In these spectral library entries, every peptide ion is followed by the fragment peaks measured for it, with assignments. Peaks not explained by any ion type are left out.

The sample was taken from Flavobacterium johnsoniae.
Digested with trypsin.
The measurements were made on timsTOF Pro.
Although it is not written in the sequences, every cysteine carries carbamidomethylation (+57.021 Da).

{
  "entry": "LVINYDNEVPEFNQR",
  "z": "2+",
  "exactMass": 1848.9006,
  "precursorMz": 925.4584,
  "peaks": {"1849.91": [43, "p"], "1637.76": [18, "y13"], "1524.68": [5, "y12"], "1433.71": [2, "b12"], "1410.63": [8, "y11"], "1247.56": [8, "y10"], "1132.54": [4, "y9"], "1115.53": [2, "y9-NH3"], "1060.53": [8, "b9"], "1043.51": [12, "b9-NH3"], "1042.52": [2, "b9-H2O"], "1032.54": [4, "a9"], "1018.50": [10, "y8"], "961.46": [10, "b8"], "944.44": [3, "b8-NH3"], "916.45": [5, "p-H2O^2"], "889.45": [16, "y7"], "790.38": [100, "y6"], "773.36": [5, "y6-NH3"], "718.38": [5, "b6"], "603.34": [12, "b5"], "575.35": [2, "a5"], "564.29": [11, "y4"], "445.23": [2, "y7^2"], "440.29": [5, "b4"], "417.22": [12, "y3"], "326.24": [4, "b3"]}
}
ID confidence: 99%

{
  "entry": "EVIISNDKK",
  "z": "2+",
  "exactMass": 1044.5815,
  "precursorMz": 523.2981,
  "peaks": {"1045.59": [21, "p"], "817.47": [38, "y7"], "800.47": [3, "y7-NH3"], "704.39": [100, "y6"], "591.31": [62, "y5"], "574.29": [4, "y5-NH3"], "514.29": [9, "p-H2O^2"], "504.28": [2, "y4"], "486.26": [6, "y4-H2O"], "458.78": [8, "y8^2"], "455.29": [2, "b4"], "409.25": [2, "y7^2"], "324.19": [4, "b3-H2O"], "317.11": [6, "internal-SND"], "229.12": [7, "b2"], "201.12": [5, "a2"]}
}
ID confidence: 99%

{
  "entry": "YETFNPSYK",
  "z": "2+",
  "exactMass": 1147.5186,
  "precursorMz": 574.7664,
  "peaks": {"985.46": [19, "y8"], "967.45": [8, "y8-H2O"], "856.42": [100, "y7"], "839.37": [20, "b7"], "755.37": [34, "y6"], "608.31": [31, "y5"], "591.28": [9, "y5-NH3"], "566.25": [19, "p-NH3^2"], "494.26": [35, "y4"], "476.25": [14, "y4-H2O"], "428.71": [11, "y7^2"], "394.17": [17, "b3"], "363.17": [9, "internal-TFN"], "310.18": [11, "y2"], "293.11": [32, "b2"], "265.12": [21, "a2"]}
}
ID confidence: 99%

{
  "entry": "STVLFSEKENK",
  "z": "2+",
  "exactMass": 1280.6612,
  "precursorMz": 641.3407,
  "peaks": {"1281.67": [100, "p"], "1093.60": [13, "y9"], "1021.51": [8, "b9"], "994.52": [22, "y8"], "977.50": [3, "y8-NH3"], "892.49": [3, "b8"], "881.44": [64, "y7"], "864.40": [3, "y7-NH3"], "734.37": [43, "y6"], "716.34": [3, "y6-H2O"], "647.34": [3, "y5"], "632.83": [3, "p-NH3^2"], "547.29": [10, "y9^2"], "530.30": [4, "b5-H2O"], "518.30": [4, "y4"], "497.77": [6, "y8^2"], "441.23": [4, "y7^2"], "401.24": [3, "b4"], "288.15": [10, "b3"]}
}
ID confidence: 99%

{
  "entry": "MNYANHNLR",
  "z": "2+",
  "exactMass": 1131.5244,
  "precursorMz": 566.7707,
  "peaks": {"1001.49": [31, "y8"], "984.47": [7, "y8-NH3"], "887.45": [100, "y7"], "870.42": [7, "y7-NH3"], "731.29": [7, "b6"], "724.38": [52, "y6"], "653.35": [68, "y5"], "636.33": [8, "y5-NH3"], "594.24": [6, "b5"], "558.25": [9, "p-NH3^2"], "539.31": [48, "y4"], "501.25": [42, "y8^2"], "409.15": [8, "b3"], "392.13": [9, "b3-NH3"], "391.14": [4, "b3-H2O"]}
}
ID confidence: 99%